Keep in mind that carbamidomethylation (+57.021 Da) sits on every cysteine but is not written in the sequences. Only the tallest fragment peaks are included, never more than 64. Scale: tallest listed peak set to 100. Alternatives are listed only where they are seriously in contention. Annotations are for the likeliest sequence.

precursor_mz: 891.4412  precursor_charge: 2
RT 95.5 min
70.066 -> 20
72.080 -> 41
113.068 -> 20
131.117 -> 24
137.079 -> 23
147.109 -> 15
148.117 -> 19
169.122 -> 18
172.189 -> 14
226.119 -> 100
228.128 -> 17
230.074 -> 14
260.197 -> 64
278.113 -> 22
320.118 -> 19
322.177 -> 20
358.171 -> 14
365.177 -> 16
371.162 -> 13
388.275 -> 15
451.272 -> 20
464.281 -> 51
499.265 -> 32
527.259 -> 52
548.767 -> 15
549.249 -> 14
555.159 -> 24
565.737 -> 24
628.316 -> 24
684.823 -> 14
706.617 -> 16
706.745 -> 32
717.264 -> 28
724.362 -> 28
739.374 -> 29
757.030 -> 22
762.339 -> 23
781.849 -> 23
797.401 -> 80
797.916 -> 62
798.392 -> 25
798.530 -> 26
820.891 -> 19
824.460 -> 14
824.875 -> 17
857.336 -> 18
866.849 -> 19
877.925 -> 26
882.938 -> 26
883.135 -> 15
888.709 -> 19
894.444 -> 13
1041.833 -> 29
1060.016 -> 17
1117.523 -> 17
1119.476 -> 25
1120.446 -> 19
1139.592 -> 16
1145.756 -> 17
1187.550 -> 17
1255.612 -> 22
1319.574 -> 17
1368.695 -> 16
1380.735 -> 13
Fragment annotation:
| m/z | ion |
|---|---|
| 147.109 | y1 +K |
| 260.197 | y2 +I |
| 464.281 | y4 +GF |
| 894.444 | y8 |
| 1255.612 | y11 +PIE(na) |
| 628.316 | y11^2+ |
| 1368.695 | y12 +I |
| 797.401 | y14^2+ +PQ |
| 527.259 | b5 |
| 499.265 | a5 |
| 882.938 | precursor-NH3^2+ |
| 70.066 | Imm-P |
Top candidate: GMPQIPIEIDSDGFIK and a sodium ion in place of a proton (+21.982 Da), position not fixed by the fragments
Chance of being right: 0.40
Alternative assignments: none

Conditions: Sample origin: Haloferax mediterranei ATCC 33500. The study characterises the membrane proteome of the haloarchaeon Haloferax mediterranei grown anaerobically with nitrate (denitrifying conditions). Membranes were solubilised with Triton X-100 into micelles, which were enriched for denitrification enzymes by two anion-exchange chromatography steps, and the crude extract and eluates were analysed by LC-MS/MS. Sample details: strain: R-4 (ATCC 33500); material: membrane fraction (detergent micelles); genotype: wild type; treatment: anaerobic with 50 mM nitrate (denitrifying); time: 6 days anaerobic incubation; medium: 20% salt water with 0.5% yeast extract; extract: Triton X-100 solubilised membrane proteins; method: reversed-phase peptide LC, positive ESI QTOF, Auto MS/MS. Digested with trypsin. Fragmentation | CID.